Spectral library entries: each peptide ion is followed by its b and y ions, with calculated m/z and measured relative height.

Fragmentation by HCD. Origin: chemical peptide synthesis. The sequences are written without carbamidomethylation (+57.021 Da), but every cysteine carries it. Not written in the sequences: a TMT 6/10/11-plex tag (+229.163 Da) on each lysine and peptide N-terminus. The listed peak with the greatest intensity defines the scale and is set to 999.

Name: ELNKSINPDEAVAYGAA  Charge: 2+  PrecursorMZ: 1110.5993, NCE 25
218.11 10 y3
359.21 20 b1
381.18 30 y4
452.21 30 y5
472.30 10 b2
551.28 20 y6
586.34 20 b3
677.91 10 b8^2
735.42 210 b9^2
751.36 10 y8
799.94 140 b10^2
835.46 330 b11^2
885.00 779 b12^2
920.51 999 b13^2
943.60 20 b4
963.44 50 y10
1002.05 579 b14^2
1030.56 390 b15^2
1066.08 490 b16^2
1077.48 20 y11
1143.71 50 b6
1257.76 110 b7
1469.84 20 b9
1598.88 10 b10
1669.92 20 b11
1768.98 20 b12

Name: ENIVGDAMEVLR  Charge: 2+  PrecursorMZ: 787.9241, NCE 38
175.12 638 y1
288.20 64 y2
359.21 425 b1
387.27 298 y3
473.26 510 b2
516.31 42 y4
586.34 446 b3
647.35 42 y5
685.41 255 b4
718.39 999 y6
742.43 42 b5
833.42 64 y7
857.46 595 b6
890.44 255 y8
928.49 404 b7
989.51 298 y9
1059.53 149 b8
1102.59 106 y10
1188.58 319 b9
1216.64 255 y11
1287.65 106 b10
1400.73 85 b11

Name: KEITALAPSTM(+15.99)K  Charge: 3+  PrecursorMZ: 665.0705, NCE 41
294.22 30 b1^2
312.68 10 y3^2
358.74 370 b2^2
376.28 290 y1
404.73 70 y5^2
415.28 220 b3^2
465.80 649 b4^2
501.32 999 b5^2
523.31 40 y2
557.87 440 b6^2
587.43 60 b1
593.38 200 b7^2
624.36 50 y3
685.43 10 b9^2
711.39 50 y4
716.47 80 b2
808.44 70 y5
829.55 40 b3
879.48 20 y6
930.60 80 b4
1001.64 130 b5
1114.72 70 b6
1185.76 40 b7

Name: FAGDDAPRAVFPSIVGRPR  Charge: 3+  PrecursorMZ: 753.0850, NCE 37
175.12 120 y1
272.17 260 y2
377.24 210 b1
441.27 70 y8^2
448.28 100 b2
485.29 20 y4
505.30 40 b3
514.80 30 y9^2
530.27 130 b8^2
565.79 40 b9^2
584.36 30 y5
599.86 10 y11^2
615.33 50 b10^2
620.32 480 b4
688.86 100 b11^2
697.45 20 y6
726.43 80 y13^2
735.35 999 b5
737.39 20 b12^2
761.95 719 y14^2
780.90 120 b13^2
806.39 260 b6
819.47 250 y15^2
837.45 80 b14^2
881.53 120 y8
886.98 30 b15^2
905.49 20 y17^2
915.49 40 b16^2
941.01 60 y18^2
993.54 40 b17^2
1028.60 50 y9
1042.07 160 b18^2
1127.67 20 y10

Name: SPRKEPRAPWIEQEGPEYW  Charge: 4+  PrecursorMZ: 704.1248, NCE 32
205.10 311 y1
368.16 234 y2
528.83 104 b5^2
636.04 104 b12^3
678.73 91 b13^3
721.74 260 b14^3
740.75 584 b15^3
773.10 78 b16^3
816.11 999 b17^3
870.47 156 b18^3
953.56 39 b12^2
1017.59 26 b13^2
1082.11 39 b14^2
1110.62 65 b15^2
1223.67 39 b17^2

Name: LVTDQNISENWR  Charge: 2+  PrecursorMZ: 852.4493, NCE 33
175.12 340 y1
343.25 909 b1
361.20 130 y2
442.32 529 b2
475.24 330 y3
543.37 160 b3
604.28 30 y4
658.40 859 b4
691.32 220 y5
786.46 170 b5
804.40 110 y6
900.50 420 b6
918.44 120 y7
1013.58 200 b7
1046.50 999 y8
1100.61 100 b8
1161.53 230 y9
1229.66 160 b9
1262.58 569 y10
1343.70 150 b10
1361.64 629 y11
1529.78 170 b11

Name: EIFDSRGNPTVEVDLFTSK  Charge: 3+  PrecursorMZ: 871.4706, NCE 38
359.21 559 b1
376.28 619 y1
463.31 549 y2
472.30 250 b2
489.27 80 b6^2
517.78 50 b7^2
564.36 609 y3
574.80 120 b8^2
619.37 130 b3
673.85 120 b10^2
711.42 450 y4
723.38 110 b11^2
732.91 60 y11^2
734.39 999 b4
787.90 350 b12^2
824.51 470 y5
837.44 70 b13^2
894.95 549 b14^2
939.53 240 y6
940.01 400 y15^2
951.49 70 b15^2
1038.60 140 y7
1127.60 50 y18^2
1167.65 100 y8
1464.81 40 y11

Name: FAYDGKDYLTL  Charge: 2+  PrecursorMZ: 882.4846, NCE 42
233.15 60 y2
377.24 759 b1
448.28 500 b2
570.83 50 b6^2
611.34 170 b3
628.34 999 b7^2
694.37 20 y10^2
709.87 140 b8^2
726.37 649 b4
766.41 60 b9^2
783.39 60 b5
981.58 20 y6
1038.60 100 y7
1153.63 40 y8
1255.67 20 b7
1316.69 20 y9
1387.73 30 y10

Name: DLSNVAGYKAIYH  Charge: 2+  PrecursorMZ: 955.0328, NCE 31
156.08 330 y1
319.14 160 y2
345.20 290 b1
458.28 90 b2
545.31 70 b3
659.36 70 b4
703.91 130 b9^2
739.42 450 b10^2
758.42 140 b5
795.97 819 b11^2
829.46 100 b6
877.50 999 b12^2
886.48 480 b7
1080.60 60 y7
1151.64 140 y8

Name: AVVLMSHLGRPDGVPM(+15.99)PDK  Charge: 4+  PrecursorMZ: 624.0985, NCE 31
294.68 160 y3^2
301.21 20 b1
368.20 40 y4^2
376.28 190 y1
400.28 30 b2
416.73 330 y5^2
484.28 70 b7^2
491.30 70 y2
499.34 70 b3
502.62 50 b12^3
521.63 50 b13^3
540.83 30 b8^2
554.65 190 b14^3
587.00 100 b15^3
588.36 999 y3
612.43 100 b4
636.01 170 b16^3
647.39 40 b10^2
707.37 80 y11^2
735.39 30 y4
743.47 50 b5
753.43 90 b12^2
763.91 60 y12^2
781.94 190 b13^2
830.50 80 b6
831.47 839 b14^2
875.96 20 y14^2
953.52 30 b16^2
988.53 10 y7

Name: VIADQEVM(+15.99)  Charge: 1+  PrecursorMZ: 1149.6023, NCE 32
166.05 30 y1
265.12 40 y2
329.24 430 b1
442.32 450 b2
513.36 270 b3
628.39 999 b4
756.45 360 b5
885.49 939 b6
984.56 420 b7